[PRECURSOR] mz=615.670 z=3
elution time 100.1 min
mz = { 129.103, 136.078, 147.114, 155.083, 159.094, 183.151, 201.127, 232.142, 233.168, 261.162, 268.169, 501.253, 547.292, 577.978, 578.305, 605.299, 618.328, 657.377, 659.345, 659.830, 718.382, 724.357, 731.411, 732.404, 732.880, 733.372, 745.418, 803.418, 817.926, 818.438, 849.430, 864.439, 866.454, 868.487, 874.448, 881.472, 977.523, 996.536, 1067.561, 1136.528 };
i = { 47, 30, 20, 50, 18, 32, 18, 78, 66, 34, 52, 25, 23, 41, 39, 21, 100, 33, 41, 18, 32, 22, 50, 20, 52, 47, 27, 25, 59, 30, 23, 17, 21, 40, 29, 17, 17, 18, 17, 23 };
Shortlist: {"LPGLFSYAQHIASIDGR": "99%"}
Modifications: none; Molecular formula: C84H129N23O24; Theoretical neutral mass: 1843.9581 Da; Intensity explained: 45%; Backbone bonds with an ion: 12 of 16; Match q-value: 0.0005; From protein: Mitochondrial carrier homolog 2 (MTCH2, Q9Y6C9); Residues: 51-67; Organism: Homo sapiens; Cleavage: one end was not made by the enzyme; Order not fixed by the main ion series: S6-Y7, S13-D15, G16-R17
Fragment assignments: 232.142 -> y2 +GR, 547.292 -> y5 +SID, 618.328 -> y6 +A, 731.411 -> y7 +I, 996.536 -> y9 +QH, 1067.561 -> y10 +A, 659.345 -> y12^2 +SY, 732.880 -> y13^2 +F, 817.926 -> y15^2 +GL, 866.454 -> y16^2 +P, 268.169 -> b3 +LPG, 977.523 -> b9, 724.357 -> y13-NH3^2, 183.151 -> a2, 136.078 -> Imm-Y

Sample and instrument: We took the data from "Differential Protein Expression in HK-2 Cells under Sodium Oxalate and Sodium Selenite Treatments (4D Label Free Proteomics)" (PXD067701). Species of origin: Homo sapiens. Experimental condition: strain: HK-2; material: cells. Enzymatic digestion was performed using trypsin. Setup: Q Exactive, HCD.